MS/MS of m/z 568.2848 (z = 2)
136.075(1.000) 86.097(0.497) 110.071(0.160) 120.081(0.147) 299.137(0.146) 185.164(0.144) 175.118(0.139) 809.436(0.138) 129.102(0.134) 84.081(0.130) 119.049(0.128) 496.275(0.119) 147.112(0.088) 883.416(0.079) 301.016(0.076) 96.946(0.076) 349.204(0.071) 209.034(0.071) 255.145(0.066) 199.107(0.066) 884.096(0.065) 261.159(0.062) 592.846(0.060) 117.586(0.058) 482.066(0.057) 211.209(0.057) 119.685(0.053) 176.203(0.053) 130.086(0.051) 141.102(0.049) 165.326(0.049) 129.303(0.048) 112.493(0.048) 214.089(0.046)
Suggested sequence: YYDVVFTTK, probability 98%
Calculated mass: 1134.5597 Da | Intensity explained: 48% | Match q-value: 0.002 | Species: Nitrospira moscoviensis | Observed mass: 1134.555 Da
Marked peaks:
mz,ion
147.11,y1
349.20,y3
496.28,y4
809.44,y7
129.10,y1-18
130.09,y1-17
299.14,a2
84.08,K-17 immonium
120.08,F immonium
136.08,Y immonium

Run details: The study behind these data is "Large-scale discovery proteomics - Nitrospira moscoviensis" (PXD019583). Species of origin: Nitrospira moscoviensis. Experimental condition: run type: fraction series; strain: M-1; genome: NZ_CP011801.1; material: cells; medium: NOB mineral salts medium with nitrite; setting: membrane bioreactor, steady state; extract: soluble protein fraction, high pH reversed-phase fractionated; fraction: high pH fraction 8. The peptides result from digestion with trypsin. Instrument | Q Exactive.